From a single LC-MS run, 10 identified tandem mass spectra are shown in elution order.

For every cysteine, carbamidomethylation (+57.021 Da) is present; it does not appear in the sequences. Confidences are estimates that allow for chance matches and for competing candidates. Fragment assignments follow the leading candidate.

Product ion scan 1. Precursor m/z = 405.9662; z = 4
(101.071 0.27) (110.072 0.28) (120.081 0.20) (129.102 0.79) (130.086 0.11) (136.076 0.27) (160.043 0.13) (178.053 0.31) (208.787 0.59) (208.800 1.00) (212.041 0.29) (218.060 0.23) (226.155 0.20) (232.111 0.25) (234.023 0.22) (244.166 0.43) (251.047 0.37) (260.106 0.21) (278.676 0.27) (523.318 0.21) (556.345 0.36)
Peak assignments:
ion	m/z
imm H	110.07
y1-H2O	129.10
y1-NH3	130.09
b2	218.06
y2-H2O	226.16
y2	244.17
y5++	278.68
y9++	523.32
y5	556.35
What it could be:
1) GCVCVPRHVPSKPK - 90%

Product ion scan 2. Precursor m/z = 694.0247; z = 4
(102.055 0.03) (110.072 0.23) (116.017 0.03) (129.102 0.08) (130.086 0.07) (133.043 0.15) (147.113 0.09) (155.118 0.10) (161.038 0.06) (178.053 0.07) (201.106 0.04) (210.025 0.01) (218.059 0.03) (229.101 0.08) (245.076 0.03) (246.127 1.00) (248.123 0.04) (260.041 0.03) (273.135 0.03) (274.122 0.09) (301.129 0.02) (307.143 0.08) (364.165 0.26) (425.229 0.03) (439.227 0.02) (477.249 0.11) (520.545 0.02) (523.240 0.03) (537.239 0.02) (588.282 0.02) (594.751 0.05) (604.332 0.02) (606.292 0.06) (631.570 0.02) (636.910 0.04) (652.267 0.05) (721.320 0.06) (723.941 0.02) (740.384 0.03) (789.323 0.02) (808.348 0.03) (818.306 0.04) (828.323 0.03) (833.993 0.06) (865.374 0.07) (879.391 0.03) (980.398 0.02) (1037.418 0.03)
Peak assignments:
ion	m/z
imm E	102.06
imm H	110.07
y1-H2O	129.10
y1-NH3	130.09
a1	133.04
y1	147.11
CG internal	218.06
DE internal	245.08
a2	246.13
b2	274.12
y2	307.14
y3	364.17
b7++	439.23
y4	477.25
y5-H2O	588.28
PRVNH internal	604.33
y5	606.29
b16+++	636.91
y6	721.32
b6	740.38
y7	808.35
y22+++	833.99
y8	865.37
y9	980.40
y10	1037.42
What it could be:
1) CIPRVNHCDGHDDCGDGSDEIGCK - 99%

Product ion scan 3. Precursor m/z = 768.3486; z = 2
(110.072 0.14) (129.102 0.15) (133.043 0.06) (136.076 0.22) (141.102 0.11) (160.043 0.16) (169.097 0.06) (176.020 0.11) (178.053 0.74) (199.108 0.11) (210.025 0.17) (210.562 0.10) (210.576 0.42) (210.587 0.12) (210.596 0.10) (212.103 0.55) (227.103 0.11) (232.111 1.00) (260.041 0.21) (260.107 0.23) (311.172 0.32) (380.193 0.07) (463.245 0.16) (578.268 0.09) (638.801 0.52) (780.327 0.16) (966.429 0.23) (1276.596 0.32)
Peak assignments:
ion	m/z
y1-H2O	129.10
a1	133.04
PN internal	212.10
a2	232.11
b2	260.11
VPN internal	311.17
y3	463.25
y4	578.27
y11++	638.80
y6	780.33
y8	966.43
y11	1276.60
What it could be:
1) CVPNVSVSDDCRK - 90%

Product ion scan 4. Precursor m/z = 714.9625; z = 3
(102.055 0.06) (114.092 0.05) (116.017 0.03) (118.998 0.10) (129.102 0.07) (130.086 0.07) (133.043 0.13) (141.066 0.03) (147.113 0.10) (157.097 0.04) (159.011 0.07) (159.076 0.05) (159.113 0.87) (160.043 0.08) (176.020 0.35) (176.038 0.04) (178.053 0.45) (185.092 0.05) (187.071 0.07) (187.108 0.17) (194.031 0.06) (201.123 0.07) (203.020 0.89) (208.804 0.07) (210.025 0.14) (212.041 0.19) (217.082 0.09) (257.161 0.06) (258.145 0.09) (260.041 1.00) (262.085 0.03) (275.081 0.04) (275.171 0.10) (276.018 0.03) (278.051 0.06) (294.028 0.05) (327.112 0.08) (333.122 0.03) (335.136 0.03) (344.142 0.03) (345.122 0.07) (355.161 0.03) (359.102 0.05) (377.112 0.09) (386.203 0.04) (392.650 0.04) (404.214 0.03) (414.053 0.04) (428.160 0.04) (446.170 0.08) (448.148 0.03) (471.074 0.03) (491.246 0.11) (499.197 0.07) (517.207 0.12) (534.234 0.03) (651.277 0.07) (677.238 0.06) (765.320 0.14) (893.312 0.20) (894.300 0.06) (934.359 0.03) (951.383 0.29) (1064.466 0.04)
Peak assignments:
ion	m/z
imm E	102.06
y1-H2O	129.10
y1-NH3	130.09
imm C(cam)	133.04
y1	147.11
a2	159.11
b2	187.11
y2-H2O	257.16
y2-NH3	258.15
y2	275.17
PSC-H2O internal	327.11
CTA internal	333.12
PSC internal	345.12
CTD-H2O internal	359.10
CTD internal	377.11
y3-H2O	386.20
y3	404.21
PSCT internal	446.17
ACTD internal	448.15
y4	491.25
PSCTA internal	517.21
y5	651.28
PSCTAC internal	677.24
y6	765.32
y8-NH3	934.36
y8	951.38
y9	1064.47
What it could be:
1) SVPSCTACTDIGENCSEQK - 99%

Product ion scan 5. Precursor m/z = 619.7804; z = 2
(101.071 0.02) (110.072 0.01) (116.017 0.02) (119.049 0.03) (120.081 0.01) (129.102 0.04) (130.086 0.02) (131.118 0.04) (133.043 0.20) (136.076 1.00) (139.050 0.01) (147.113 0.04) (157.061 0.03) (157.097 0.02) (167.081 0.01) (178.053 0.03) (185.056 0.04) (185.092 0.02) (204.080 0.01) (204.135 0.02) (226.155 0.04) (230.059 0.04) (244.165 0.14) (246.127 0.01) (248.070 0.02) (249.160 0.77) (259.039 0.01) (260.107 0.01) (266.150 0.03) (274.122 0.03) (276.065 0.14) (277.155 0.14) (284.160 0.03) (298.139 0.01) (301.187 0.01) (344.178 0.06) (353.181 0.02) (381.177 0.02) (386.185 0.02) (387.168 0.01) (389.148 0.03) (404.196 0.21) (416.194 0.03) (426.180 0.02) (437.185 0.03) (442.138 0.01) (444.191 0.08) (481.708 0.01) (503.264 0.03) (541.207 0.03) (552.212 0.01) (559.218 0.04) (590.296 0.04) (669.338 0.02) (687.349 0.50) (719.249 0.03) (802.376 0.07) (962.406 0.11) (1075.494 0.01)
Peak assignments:
ion	m/z
y1-H2O	129.10
y1-NH3	130.09
imm C(cam)	133.04
imm Y	136.08
y1	147.11
PS-CO internal	157.10
PS-H2O internal	167.08
PS internal	185.09
y2-H2O	226.16
y2	244.17
LC-CO internal	246.13
CD-CO internal	248.07
a2	249.16
VC internal	260.11
PSV-H2O internal	266.15
LC internal	274.12
CD internal	276.07
b2	277.16
PSV internal	284.16
y6++	344.18
y3-H2O	386.19
y3-NH3	387.17
LCD internal	389.15
y3	404.20
b3	437.19
PSVC internal	444.19
y8++	481.71
y4	503.26
b4	552.21
y5	590.30
y6-H2O	669.34
y6	687.35
y7	802.38
y8	962.41
y9	1075.49
What it could be:
1) YLCDPSVCPK - 99%

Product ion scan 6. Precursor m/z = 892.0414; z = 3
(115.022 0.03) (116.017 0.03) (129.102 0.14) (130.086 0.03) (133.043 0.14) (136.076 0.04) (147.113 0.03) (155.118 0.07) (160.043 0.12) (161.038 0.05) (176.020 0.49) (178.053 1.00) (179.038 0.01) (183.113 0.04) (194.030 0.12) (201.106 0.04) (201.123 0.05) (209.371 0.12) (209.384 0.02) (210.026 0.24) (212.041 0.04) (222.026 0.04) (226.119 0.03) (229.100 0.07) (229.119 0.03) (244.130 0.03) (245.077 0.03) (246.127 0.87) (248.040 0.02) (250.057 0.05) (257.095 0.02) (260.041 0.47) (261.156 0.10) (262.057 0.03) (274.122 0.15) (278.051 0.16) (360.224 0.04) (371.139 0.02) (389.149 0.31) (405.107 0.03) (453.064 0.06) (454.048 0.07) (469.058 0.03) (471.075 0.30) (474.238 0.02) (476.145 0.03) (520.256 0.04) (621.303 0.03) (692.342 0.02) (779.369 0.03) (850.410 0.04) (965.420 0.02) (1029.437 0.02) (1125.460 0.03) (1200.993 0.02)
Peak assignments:
ion	m/z
y1-H2O	129.10
y1-NH3	130.09
a1	133.04
y1	147.11
y2-NH3	244.13
a2	246.13
y2	261.16
b2	274.12
y3	360.22
b3-H2O	371.14
b3	389.15
DEC internal	405.11
DECA internal	476.15
y4	520.26
y5	621.30
y6	692.34
y7	779.37
y8	850.41
y18++	1029.44
y10	1125.46
y21++	1200.99
What it could be:
1) CIDIDECAEDSKLCDASATCVNK - 99%

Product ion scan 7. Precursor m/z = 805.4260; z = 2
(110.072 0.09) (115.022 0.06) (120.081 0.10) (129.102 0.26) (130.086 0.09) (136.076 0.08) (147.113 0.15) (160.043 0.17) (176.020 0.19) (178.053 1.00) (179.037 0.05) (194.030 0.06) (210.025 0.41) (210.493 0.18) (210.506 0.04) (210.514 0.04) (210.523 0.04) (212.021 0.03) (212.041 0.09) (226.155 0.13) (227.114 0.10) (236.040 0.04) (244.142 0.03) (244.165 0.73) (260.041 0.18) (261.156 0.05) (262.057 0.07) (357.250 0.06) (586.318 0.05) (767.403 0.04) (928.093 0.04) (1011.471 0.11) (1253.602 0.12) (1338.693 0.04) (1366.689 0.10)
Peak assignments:
ion	m/z
y1-H2O	129.10
y1-NH3	130.09
y1	147.11
y2-H2O	226.16
b2-NH3	227.11
b2	244.14
y2	244.17
y3	357.25
b7	767.40
b9	1011.47
b11	1253.60
a12	1338.69
b12	1366.69
What it could be:
1) SRPLPTDEDIELPK - 90%

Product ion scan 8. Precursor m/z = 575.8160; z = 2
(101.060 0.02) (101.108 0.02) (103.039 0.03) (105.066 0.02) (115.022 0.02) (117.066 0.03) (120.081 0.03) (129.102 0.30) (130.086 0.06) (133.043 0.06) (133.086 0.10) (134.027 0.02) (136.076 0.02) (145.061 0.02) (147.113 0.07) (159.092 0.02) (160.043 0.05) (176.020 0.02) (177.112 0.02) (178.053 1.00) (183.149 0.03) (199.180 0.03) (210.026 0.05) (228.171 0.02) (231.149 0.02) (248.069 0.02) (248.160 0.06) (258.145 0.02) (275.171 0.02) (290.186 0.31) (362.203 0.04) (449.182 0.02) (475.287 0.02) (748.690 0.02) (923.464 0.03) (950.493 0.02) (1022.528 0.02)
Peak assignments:
ion	m/z
a1	101.11
imm F	120.08
y1-H2O	129.10
y1-NH3	130.09
y1	147.11
imm W	159.09
b2	228.17
y2-NH3	258.15
y2	275.17
y3	362.20
y4	475.29
y7	923.46
y8	1022.53
What it could be:
1) KVDWFLSQK - 90%

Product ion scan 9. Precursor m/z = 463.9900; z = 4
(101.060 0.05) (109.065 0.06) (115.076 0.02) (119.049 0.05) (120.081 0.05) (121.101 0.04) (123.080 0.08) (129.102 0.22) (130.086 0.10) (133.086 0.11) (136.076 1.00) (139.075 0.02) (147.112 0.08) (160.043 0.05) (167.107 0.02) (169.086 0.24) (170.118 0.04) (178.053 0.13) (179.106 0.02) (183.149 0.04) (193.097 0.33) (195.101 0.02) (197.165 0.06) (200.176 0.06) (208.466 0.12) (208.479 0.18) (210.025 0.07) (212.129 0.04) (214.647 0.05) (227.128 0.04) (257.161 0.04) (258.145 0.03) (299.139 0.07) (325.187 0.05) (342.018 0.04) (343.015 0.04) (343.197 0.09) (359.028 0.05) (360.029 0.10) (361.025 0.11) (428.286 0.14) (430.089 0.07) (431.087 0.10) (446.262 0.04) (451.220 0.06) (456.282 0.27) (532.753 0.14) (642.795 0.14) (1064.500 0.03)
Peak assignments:
ion	m/z
imm F	120.08
y1-H2O	129.10
y1-NH3	130.09
imm Y	136.08
y1	147.11
a2	200.18
y2-H2O	257.16
y2-NH3	258.15
b3-H2O	325.19
b3	343.20
a4	428.29
y6++	451.22
b4	456.28
y7++	532.75
y9++	642.80
y7	1064.50
What it could be:
1) KVDILGYYYRFCQK - 90%

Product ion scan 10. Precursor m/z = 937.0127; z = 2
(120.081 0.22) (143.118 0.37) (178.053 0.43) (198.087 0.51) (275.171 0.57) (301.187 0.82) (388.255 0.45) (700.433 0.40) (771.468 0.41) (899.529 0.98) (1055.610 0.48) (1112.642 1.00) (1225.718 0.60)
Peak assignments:
ion	m/z
imm F	120.08
b3-H2O	198.09
y3	275.17
y4	388.26
y8	700.43
y9	771.47
y11	899.53
y13	1055.61
y14	1112.64
y15	1225.72
What it could be:
1) ASGIGFDLGGVGAAAGALIGAK - 90%

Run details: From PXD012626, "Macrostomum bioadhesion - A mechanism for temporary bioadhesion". Sample from Macrostomum lignano. Conditions of this sample: strain: DV1; material: adhesive footprints. Cleavage enzyme: trypsin. Spectra were acquired by HCD fragmentation; the instrument was Q Exactive.